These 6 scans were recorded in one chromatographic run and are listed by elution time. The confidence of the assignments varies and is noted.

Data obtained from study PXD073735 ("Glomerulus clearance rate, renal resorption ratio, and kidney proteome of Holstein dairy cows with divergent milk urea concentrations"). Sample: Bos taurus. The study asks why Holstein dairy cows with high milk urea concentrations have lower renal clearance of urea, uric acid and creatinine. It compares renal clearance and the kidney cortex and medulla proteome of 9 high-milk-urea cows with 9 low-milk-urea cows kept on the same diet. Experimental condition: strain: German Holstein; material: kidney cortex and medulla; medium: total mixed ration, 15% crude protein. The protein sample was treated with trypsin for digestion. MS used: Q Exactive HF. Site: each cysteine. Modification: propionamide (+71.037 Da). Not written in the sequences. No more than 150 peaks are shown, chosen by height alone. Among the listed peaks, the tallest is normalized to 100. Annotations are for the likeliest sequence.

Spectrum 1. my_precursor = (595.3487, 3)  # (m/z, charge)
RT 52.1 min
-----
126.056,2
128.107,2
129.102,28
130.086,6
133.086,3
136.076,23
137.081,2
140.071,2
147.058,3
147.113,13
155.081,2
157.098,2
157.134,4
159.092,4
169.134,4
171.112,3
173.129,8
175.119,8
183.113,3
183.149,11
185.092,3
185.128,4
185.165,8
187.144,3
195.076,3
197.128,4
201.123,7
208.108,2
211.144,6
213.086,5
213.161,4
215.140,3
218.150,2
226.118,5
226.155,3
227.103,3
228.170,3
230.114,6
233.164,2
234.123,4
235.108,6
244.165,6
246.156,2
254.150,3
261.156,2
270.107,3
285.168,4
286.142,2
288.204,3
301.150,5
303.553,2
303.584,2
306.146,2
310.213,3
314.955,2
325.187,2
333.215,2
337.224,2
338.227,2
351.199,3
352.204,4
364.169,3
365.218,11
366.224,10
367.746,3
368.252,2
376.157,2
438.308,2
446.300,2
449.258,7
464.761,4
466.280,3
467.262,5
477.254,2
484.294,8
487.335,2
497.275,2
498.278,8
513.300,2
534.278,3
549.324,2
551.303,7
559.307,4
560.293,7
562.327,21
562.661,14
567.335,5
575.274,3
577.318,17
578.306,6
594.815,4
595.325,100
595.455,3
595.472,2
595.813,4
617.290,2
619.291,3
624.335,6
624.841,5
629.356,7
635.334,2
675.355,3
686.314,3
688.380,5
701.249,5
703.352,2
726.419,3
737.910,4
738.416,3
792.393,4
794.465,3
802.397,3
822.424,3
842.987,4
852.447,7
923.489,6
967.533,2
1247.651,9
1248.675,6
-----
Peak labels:
129.102  y1-H2O
562.327  y15^3+
562.661  y15^3+ 13C
147.113  y1
1247.651  y11
852.447  y7
624.335  y11^2+
130.086  y1-NH3
923.489  y8
688.380  y12^2+
624.841  y11^2+ 13C
737.910  y13^2+
169.134  a2
197.128  b2
159.092  Imm-W
842.987  y15^2+
228.170  y2-H2O
794.465  y14^2+
215.140  y4-NH3^2+
310.213  b3
726.419  b13^2+
738.416  y13^2+ 13C
333.215  y3
446.300  y4
ID: VPIVKPQVASW(+3.99)ELSVK (prob. 0.85); alternatively something unlisted (prob. 0.15)
Mods: oxidation to kynurenine on W11
Theoretical neutral mass: 1783.0244 Da
Protein match: Propionyl-CoA carboxylase alpha chain, mitochondrial (PCCA, A0A3Q1LYL5)
Residues whose order the peaks leave open: P6-V8, S10-E12, S14-V15

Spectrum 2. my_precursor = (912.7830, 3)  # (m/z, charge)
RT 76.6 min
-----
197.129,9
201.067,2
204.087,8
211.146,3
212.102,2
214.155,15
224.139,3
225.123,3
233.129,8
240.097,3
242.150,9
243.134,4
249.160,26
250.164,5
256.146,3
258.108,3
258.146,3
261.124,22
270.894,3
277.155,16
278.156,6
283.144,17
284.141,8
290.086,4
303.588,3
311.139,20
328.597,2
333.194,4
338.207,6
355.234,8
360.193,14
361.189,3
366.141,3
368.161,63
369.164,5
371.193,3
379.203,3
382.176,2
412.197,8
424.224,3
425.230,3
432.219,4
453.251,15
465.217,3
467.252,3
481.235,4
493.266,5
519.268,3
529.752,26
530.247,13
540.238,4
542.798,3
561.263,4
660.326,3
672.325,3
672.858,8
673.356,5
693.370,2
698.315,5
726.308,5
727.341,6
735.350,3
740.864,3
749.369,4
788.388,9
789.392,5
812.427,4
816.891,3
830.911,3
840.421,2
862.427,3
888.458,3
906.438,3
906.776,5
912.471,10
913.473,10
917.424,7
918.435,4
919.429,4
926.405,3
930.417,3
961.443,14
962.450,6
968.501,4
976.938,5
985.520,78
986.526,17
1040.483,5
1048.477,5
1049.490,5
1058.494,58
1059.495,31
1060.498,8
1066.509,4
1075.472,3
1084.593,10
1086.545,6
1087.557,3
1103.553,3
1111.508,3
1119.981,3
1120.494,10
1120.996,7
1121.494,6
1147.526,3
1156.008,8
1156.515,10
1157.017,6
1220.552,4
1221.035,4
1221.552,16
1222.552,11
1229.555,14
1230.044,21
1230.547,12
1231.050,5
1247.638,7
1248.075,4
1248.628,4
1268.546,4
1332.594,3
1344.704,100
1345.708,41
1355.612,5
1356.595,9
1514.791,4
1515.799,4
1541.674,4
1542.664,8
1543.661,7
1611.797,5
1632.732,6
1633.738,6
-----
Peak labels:
1058.494  y8
1059.495  y8 13C
529.752  y8^2+
1221.552  y9
214.155  a2
961.443  y7
1222.552  y9 13C
242.150  b2
412.197  internal PWQ
1060.498  y8 13C2
355.234  b3
338.207  b3-NH3
1632.732  y12
1086.545  b9-NH3
1633.738  y12 13C
962.450  y7 13C
906.776  precursor-H2O^3+ 13C
1040.483  y8-H2O
726.308  internal PPESEW
1515.799  b12 13C
1514.791  b12
333.194  y2
749.369  b12-NH3^2+
1332.594  y10-NH3
224.139  b2-H2O
1103.553  b9
830.911  b13-NH3^2+
1087.557  b9-NH3 13C
735.350  y5
519.268  y3
906.438  precursor-H2O^3+
467.252  b4-NH3
225.123  b2-NH3
816.891  y12^2+
371.193  internal LEQ
ID: QLLEQFDKTPWQYPPESEWWK picked at isotope +1 (prob. 0.90)
Mods: none
Theoretical neutral mass: 2734.3068 Da
Protein match: 2-hydroxyacyl-CoA lyase 1 (HACL1, F1MVP8)
Residues whose order the peaks leave open: Q1-L2, E4-T9, P10-Q12, P15-E16, S17-E18, W20-K21

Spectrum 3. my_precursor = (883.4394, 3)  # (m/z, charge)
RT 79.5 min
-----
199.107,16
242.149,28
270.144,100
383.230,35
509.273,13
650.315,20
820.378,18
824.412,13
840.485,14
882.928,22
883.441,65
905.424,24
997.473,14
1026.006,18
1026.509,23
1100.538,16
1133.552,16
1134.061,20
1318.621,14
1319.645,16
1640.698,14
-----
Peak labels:
270.144  b3
883.441  precursor^3+
383.230  b4
242.149  a3
905.424  y18^2+
1026.509  y21^2+ 13C
650.315  y6
1134.061  y24^2+ 13C
1026.006  y21^2+
820.378  y16^2+
1133.552  y24^2+
199.107  b2
1318.621  y13
997.473  y20^2+
509.273  b6-H2O
ID: (+27.99)-LGALSGAGALGLASYGAHGAQFPDAYGK (prob. 0.40); alternatively something unlisted (prob. 0.60)

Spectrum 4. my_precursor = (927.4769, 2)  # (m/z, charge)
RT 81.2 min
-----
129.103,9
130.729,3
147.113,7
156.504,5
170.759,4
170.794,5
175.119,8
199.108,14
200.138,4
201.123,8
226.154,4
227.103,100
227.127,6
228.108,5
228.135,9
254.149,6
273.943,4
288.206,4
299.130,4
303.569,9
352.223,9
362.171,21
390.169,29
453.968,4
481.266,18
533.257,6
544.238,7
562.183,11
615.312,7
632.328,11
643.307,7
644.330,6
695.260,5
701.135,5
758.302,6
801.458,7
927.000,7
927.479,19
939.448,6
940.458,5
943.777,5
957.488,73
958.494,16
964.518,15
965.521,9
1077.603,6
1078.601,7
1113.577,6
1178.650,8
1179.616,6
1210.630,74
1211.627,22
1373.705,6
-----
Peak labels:
1210.630  y11
957.488  y8
390.169  internal PEY
1211.627  y11 13C
927.479  precursor^2+
481.266  b4
958.494  y8 13C
632.328  y5
352.223  b3
129.103  y1-H2O
643.307  internal PEYPGV
544.238  internal PEYPG
147.113  y1
254.149  internal PGV
1113.577  y10
644.330  b5
533.257  y4
1373.705  y12
ID: (+27.99)-LLPEYPGVPLDVQEEK (prob. 0.90)
Mods: formylation on the N-terminus
Theoretical neutral mass: 1852.9458 Da
Protein match: Dihydrofolate reductase (DHFR, P00376)
Residues whose order the peaks leave open: L1-P3, G7-V8, P9-D11, Q13-E15

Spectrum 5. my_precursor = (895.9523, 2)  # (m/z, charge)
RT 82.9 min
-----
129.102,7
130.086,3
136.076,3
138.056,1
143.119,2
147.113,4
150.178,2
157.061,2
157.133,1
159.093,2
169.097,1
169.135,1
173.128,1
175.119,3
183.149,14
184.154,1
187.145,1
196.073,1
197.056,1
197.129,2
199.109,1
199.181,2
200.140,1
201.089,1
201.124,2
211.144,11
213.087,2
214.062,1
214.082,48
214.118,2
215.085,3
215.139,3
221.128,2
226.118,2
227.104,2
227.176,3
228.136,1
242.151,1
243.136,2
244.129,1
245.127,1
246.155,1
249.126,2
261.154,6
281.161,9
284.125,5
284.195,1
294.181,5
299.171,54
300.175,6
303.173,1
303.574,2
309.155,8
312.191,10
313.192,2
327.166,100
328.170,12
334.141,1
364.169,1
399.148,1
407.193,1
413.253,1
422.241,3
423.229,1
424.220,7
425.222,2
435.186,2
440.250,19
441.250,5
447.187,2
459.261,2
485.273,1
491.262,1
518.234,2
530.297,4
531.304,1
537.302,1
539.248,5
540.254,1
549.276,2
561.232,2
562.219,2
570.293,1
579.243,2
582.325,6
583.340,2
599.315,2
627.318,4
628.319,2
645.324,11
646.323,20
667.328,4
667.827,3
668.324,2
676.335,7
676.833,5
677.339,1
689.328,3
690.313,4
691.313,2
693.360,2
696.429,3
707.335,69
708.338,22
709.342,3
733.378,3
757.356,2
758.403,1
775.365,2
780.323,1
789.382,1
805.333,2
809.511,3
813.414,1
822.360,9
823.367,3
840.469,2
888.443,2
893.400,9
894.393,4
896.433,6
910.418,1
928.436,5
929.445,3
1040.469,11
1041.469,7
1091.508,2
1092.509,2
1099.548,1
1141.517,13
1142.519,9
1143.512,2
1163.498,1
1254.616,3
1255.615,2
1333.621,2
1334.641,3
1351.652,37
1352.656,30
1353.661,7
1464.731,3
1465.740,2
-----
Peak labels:
327.166  b3
707.335  y6
299.171  a3
214.082  b2
1351.652  y12
1352.656  y12 13C
708.338  y6 13C
440.250  b4
183.149  internal LP-CO
1141.517  y10
328.170  b3 13C
211.144  internal LP
645.324  internal PLTFAD
1040.469  y9
312.191  internal PLT
893.400  y8
822.360  y7
1142.519  y10 13C
309.155  b3-H2O
424.220  y3
129.102  y1-H2O
1353.661  y12 13C2
676.335  y12^2+
1041.469  y9 13C
300.175  a3 13C
261.154  y2
539.248  y4
294.181  internal PLT-H2O
441.250  b4 13C
284.125  internal ADP
676.833  y12^2+ 13C
667.328  y12-H2O^2+
530.297  internal PLTFA
690.313  y6-NH3
147.113  y1
823.367  y7 13C
136.076  Imm-Y
667.827  y12-H2O^2+ 13C
1334.641  y12-NH3
422.241  b4-H2O
689.328  y6-H2O
709.342  y6 13C2
215.139  internal LT
1254.616  y11
1464.731  y13
130.086  y1-NH3
215.085  b2 13C
227.176  internal LL
197.129  internal LT-H2O
435.186  internal TFAD
561.232  internal PADYN
459.261  internal PLTF
1465.740  y13 13C
157.061  b1
199.181  internal LL-CO
1143.512  y10 13C2
447.187  internal PADY
691.313  y6-NH3 13C
249.126  internal TF
425.222  y3 13C
1255.615  y11 13C
668.324  y12-H2O^2+ 13C2
313.192  internal PLT 13C
221.128  internal TF-CO
805.333  y7-NH3
213.087  internal DP
284.195  internal GLL
540.254  y4 13C
677.339  y12^2+ 13C2
184.154  internal LP-CO 13C
197.056  b2-NH3
187.145  internal LT-CO
169.097  internal PA
537.302  b5
407.193  y3-NH3
531.304  internal PLTFA 13C
196.073  b2-H2O
334.141  internal FAD
423.229  b4-NH3
244.129  y2-NH3
ID: (+27.99)-QGLLPLTFADPADYNK (prob. 0.90)
Mods: formylation on the N-terminus
Theoretical neutral mass: 1789.8887 Da
Protein match: Aconitate hydratase, mitochondrial (ACO2, P20004)
Residues whose order the peaks leave open: P11-A12

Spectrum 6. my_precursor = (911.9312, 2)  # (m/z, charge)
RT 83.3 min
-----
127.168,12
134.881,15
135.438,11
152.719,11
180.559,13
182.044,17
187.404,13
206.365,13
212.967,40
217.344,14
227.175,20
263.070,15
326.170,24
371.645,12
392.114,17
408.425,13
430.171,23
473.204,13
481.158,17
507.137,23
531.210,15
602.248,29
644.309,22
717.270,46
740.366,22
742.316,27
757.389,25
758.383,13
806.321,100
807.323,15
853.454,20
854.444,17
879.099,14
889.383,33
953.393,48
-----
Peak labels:
806.321  y7
953.393  y8
717.270  internal PLDM(+15.99)ED
602.248  internal PLDM(+15.99)E
757.389  b6
326.170  internal PLD
430.171  internal NWE
507.137  internal DM(+15.99)ED
740.366  b6-NH3
227.175  b2
853.454  b7-NH3
392.114  internal DM(+15.99)E
481.158  y4
807.323  y7 13C
473.204  internal PLDM(+15.99)
ID: ILTNWEIFPLDM(+15.99)EDA (prob. 0.90)
Mods: oxidation on M12
Theoretical neutral mass: 1821.8495 Da
Protein match: Beta-galactosidase (GLB1, Q58D55)
Residues whose order the peaks leave open: T3-E6, P9-D11, M12-A15